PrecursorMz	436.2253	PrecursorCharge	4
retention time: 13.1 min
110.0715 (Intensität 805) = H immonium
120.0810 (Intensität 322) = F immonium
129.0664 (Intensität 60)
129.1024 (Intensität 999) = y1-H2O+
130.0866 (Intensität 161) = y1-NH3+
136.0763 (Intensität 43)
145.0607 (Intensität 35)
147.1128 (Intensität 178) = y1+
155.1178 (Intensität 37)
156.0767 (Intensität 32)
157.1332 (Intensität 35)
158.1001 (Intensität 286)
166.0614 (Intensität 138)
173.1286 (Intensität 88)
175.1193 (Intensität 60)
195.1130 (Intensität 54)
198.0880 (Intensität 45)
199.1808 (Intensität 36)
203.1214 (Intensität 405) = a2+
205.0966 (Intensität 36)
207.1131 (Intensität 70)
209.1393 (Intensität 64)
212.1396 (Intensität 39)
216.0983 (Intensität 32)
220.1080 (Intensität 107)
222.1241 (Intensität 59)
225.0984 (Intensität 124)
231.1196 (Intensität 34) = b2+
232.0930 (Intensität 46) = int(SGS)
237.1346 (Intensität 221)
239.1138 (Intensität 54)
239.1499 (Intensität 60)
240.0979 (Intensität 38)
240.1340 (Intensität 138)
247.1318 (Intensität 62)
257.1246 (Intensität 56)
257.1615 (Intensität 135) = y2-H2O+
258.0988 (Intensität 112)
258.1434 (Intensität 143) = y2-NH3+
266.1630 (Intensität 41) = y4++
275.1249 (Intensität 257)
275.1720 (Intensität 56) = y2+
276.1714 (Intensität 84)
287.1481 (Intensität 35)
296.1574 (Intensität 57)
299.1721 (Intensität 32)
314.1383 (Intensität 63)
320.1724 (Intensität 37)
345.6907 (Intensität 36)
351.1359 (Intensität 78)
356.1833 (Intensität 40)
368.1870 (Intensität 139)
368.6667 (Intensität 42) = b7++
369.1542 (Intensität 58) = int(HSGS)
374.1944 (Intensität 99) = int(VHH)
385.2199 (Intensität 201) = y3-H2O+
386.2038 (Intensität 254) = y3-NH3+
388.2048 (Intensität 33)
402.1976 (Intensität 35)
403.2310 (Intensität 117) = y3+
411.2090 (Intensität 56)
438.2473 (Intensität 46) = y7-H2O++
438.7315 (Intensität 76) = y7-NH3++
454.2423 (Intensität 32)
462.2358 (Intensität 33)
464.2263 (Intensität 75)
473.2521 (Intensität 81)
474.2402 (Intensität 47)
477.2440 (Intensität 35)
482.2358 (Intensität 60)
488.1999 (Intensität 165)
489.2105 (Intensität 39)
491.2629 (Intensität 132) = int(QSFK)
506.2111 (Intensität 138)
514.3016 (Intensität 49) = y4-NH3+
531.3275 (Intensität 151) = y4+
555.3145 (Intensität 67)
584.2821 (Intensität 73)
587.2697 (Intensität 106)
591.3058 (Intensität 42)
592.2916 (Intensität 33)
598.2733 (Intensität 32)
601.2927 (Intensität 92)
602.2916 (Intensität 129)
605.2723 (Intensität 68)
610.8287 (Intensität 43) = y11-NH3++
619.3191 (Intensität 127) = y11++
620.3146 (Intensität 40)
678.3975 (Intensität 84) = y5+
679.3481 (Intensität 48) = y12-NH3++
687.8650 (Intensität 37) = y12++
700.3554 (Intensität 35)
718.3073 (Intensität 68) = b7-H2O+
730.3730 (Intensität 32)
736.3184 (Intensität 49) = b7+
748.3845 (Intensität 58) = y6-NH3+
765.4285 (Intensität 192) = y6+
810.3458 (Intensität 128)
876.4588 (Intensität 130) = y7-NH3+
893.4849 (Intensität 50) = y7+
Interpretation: MVHHSGSIQSFKQQK (secure)
Calculated mass: 1740.8730 Da; Mass error: -0.5 ppm; Intensity explained: 53%; Cleavages seen: 11 of 14; Observed mass: 1740.872 Da

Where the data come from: Sample details: run type: standard. Frag. method: HCD. These are synthetic peptides, not a digest.